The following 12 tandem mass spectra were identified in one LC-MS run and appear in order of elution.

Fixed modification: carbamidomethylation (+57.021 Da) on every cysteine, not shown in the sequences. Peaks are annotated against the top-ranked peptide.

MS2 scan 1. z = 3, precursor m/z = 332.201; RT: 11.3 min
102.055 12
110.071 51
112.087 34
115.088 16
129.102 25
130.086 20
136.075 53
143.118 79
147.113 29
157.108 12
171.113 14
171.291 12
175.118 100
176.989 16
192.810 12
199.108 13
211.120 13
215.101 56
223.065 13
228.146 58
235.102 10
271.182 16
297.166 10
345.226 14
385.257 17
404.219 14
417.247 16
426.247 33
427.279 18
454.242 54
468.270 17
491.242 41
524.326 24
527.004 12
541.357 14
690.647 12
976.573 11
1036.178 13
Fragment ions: immonium E at 102.06 | immonium R-NH3 at 112.09 | y1-H2O at 157.11 | y1 at 175.12 | b2-NH3 at 211.12 | b2 at 228.15 | y4(2+) at 271.18 | a4 at 426.25 | y3-NH3 at 427.28 | b4 at 454.24 | y4-NH3 at 524.33 | y4 at 541.36
Proposed peptides: {"RAPEPIRR": 0.90}
Theoretical neutral mass: 993.5832 Da; Bonds covered: 3 of 7; Species: Mycobacterium tuberculosis; Residues whose order the peaks leave open: R1-A2, P3-E4, P5-R7

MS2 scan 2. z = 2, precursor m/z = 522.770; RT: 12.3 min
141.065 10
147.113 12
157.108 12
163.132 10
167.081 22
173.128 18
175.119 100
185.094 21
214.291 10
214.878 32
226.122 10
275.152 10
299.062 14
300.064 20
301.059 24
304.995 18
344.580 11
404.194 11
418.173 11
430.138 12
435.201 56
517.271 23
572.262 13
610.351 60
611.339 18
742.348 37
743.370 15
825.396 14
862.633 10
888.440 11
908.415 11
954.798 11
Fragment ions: y1-H2O at 157.11 | y1 at 175.12 | b3-NH3 at 418.17 | b3 at 435.20 | b4 at 572.26 | y5 at 610.35 | y7 at 888.44
Proposed peptides: {"RYDHVAQR": 0.99}
Theoretical neutral mass: 1043.5261 Da; Bonds covered: 4 of 7; Species: Mycobacterium tuberculosis; Residues whose order the peaks leave open: Y2-D3, V5-Q7

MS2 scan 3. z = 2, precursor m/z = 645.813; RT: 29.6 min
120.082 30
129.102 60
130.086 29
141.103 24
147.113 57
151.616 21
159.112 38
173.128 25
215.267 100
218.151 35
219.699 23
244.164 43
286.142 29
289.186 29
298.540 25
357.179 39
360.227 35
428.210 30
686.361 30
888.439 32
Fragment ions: y1-H2O at 129.10 | y1-NH3 at 130.09 | y1 at 147.11 | a2 at 159.11 | y6 at 686.36 | y8 at 888.44
Proposed peptides: {"VSTDAMMAHLSK": 0.90}
Theoretical neutral mass: 1289.6108 Da; Bonds covered: 3 of 11; Species: Mycobacterium tuberculosis; Residues whose order the peaks leave open: V1-D4, A5-M6, M7-S11

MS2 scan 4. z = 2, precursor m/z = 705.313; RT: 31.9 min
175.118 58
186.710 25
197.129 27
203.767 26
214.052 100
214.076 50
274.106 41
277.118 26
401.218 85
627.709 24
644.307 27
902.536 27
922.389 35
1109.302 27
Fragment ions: y1 at 175.12 | b3 at 274.11 | y3 at 401.22 | y6 at 644.31 | y8 at 922.39
Proposed peptides: {"DGTLTYDGADPER": 0.90}
Theoretical neutral mass: 1408.6107 Da; Bonds covered: 5 of 12; Species: Mycobacterium tuberculosis; Residues whose order the peaks leave open: D1-T3, L4-T5, Y6-D7, G8-D10, P11-E12

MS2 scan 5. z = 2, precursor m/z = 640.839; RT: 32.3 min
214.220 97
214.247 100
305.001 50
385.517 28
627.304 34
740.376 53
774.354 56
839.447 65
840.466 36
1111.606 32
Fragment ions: y6 at 627.30 | y7 at 740.38 | y8 at 839.45
Proposed peptides: {"GVDGIVLSNHGGR": 0.90}
Theoretical neutral mass: 1279.6633 Da; Bonds covered: 3 of 12; Species: Mycobacterium tuberculosis; Residues whose order the peaks leave open: G1-I5, S8-R13

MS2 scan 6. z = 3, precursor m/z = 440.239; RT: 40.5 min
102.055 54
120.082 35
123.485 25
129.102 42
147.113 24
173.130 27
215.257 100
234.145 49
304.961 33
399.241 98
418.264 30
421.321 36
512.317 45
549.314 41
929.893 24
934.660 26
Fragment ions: immonium E at 102.06 | y1-H2O at 129.10 | y1 at 147.11 | y2 at 234.15 | b3 at 399.24 | y4 at 418.26 | b4 at 512.32 | y5 at 549.31
Proposed peptides: {"RLEIEEMALSK": 0.99}
Theoretical neutral mass: 1317.6962 Da; Bonds covered: 6 of 10; Species: Mycobacterium tuberculosis; Residues whose order the peaks leave open: R1-E3, A8-L9

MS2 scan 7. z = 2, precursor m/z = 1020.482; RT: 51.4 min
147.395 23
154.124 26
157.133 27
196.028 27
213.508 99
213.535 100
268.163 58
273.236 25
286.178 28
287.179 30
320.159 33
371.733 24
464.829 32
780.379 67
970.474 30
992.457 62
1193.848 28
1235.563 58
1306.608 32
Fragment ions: a2 at 157.13 | b3-H2O at 268.16 | b3 at 286.18 | y6 at 780.38 | y8 at 992.46 | y11 at 1235.56 | y12 at 1306.61
Proposed peptides: {"ALTAFTEAGGEPDARYEIE": 0.90}
Theoretical neutral mass: 2038.9484 Da; Bonds covered: 5 of 18; Residues whose order the peaks leave open: A1-T3, A4-E7, G9-E11, P12-D13, A14-E19

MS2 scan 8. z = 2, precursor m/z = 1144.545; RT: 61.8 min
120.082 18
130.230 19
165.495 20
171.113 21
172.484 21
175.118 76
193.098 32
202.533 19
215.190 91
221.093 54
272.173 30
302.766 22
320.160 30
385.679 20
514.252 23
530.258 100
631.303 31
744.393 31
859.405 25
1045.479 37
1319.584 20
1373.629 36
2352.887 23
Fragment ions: int. LG at 171.11 | y1 at 175.12 | a2 at 193.10 | b2 at 221.09 | b3 at 320.16 | y4 at 530.26 | y5 at 631.30 | y6 at 744.39 | y7 at 859.41 | y8 at 1045.48 | y11 at 1373.63
Proposed peptides: {"GYVLGPQAEDNVWDLTPEER": 0.90}
Theoretical neutral mass: 2287.0757 Da; Bonds covered: 9 of 19; Species: Mycobacterium tuberculosis; Residues whose order the peaks leave open: G1-Y2, L4-E9, D10-V12, P17-E19

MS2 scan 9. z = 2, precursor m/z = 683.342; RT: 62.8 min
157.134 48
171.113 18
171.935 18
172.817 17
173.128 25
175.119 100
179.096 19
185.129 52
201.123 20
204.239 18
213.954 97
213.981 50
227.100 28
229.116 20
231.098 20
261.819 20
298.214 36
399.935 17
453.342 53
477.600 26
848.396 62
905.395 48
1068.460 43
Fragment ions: a2 at 157.13 | y1 at 175.12 | b2 at 185.13 | b3 at 298.21 | y7 at 848.40 | y8 at 905.40 | y9 at 1068.46
Proposed peptides: {"ALLYGPSDTWSR": 0.90}
Theoretical neutral mass: 1364.6725 Da; Bonds covered: 5 of 11; Species: Mycobacterium tuberculosis; Residues whose order the peaks leave open: A1-L2, P6-S11

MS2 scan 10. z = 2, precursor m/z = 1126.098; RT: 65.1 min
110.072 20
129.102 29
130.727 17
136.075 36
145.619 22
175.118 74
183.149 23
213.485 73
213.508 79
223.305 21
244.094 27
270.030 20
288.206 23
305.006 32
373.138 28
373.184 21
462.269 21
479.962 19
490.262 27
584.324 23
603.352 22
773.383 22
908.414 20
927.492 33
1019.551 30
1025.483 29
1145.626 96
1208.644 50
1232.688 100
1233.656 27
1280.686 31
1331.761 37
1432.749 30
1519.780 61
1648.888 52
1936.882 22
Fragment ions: y1 at 175.12 | b3-H2O at 373.18 | a4 at 462.27 | b4 at 490.26 | b5 at 603.35 | b9 at 1019.55 | y11 at 1145.63 | y12 at 1232.69
Proposed peptides: {"KFDVIESTVSPSFEGIAAVVR": 0.90}
Theoretical neutral mass: 2250.1896 Da; Bonds covered: 5 of 20; Species: Mycobacterium tuberculosis; Residues whose order the peaks leave open: K1-V4, E6-V9, P11-V20

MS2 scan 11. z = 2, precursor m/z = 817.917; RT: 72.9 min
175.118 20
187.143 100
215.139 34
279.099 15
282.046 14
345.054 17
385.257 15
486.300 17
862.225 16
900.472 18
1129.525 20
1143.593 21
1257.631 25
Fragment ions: y1 at 175.12 | a2 at 187.14 | b2 at 215.14 | int. YD at 279.10 | y3 at 385.26 | y4 at 486.30 | y8 at 900.47 | y11 at 1257.63
Proposed peptides: {"TIYDLEEEGVTPLR": 0.90}
Theoretical neutral mass: 1633.8199 Da; Bonds covered: 6 of 13; Species: Mycobacterium tuberculosis; Residues whose order the peaks leave open: T1-I2, D4-E6, E7-V10, P12-L13

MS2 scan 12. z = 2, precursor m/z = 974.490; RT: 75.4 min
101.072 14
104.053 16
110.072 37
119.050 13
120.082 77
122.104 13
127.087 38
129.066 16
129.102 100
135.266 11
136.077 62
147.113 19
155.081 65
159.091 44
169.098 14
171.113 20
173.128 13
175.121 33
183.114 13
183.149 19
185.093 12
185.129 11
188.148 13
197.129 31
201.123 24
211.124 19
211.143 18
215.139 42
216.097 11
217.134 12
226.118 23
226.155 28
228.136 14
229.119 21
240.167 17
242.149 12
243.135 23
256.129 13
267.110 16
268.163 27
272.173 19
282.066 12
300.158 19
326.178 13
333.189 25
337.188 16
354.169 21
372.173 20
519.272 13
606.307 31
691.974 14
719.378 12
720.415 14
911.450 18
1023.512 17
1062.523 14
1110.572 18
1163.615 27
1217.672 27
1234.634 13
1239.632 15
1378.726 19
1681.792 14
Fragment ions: a2 at 127.09 | y1-H2O at 129.10 | y1 at 147.11 | b2 at 155.08 | immonium W at 159.09 | a3 at 240.17 | b3 at 268.16 | y2 at 333.19 | b4-H2O at 337.19 | y3 at 519.27 | y4 at 606.31 | y5 at 719.38 | y9 at 1163.62 | y10 at 1234.63
Proposed peptides: {"GPLSTEEATTELLSWWK": 0.99}
Theoretical neutral mass: 1946.9626 Da; Bonds covered: 9 of 16; Residues whose order the peaks leave open: G1-P2, S4-E7, T9-L12

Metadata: This sample is of Mycobacterium tuberculosis origin. Proteogenomic and multi-omics characterisation of Mycobacterium tuberculosis strain RUS_B0, a representative of the Beijing B0/W148 cluster, compared with reference strain H37Rv. Label-free proteomics of cultured cells was combined with genome and RNA-seq data to find expression differences, correct gene start sites and identify new genes; the H37Rv proteome came from a separate dataset. Proteolytic enzyme: trypsin. Tandem mass spectra were obtained on Q Exactive.